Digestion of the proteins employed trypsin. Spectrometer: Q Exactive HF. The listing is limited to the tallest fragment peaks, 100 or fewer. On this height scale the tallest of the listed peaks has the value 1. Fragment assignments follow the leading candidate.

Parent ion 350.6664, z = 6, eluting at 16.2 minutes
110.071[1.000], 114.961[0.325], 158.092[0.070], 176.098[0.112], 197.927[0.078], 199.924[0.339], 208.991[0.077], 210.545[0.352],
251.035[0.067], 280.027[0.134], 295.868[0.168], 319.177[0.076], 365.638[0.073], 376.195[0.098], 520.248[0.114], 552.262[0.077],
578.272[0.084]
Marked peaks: y3 +SGR at 319.177, y4 +G at 376.195, y6 +GS at 520.248, b3^2+ +GRH at 176.098, b6 +GSG at 552.262, y1-17 at 158.092, imm(H) at 110.071
Matches:
#1 GRHGSGLGHSSSHGQHGSGSGR (weak)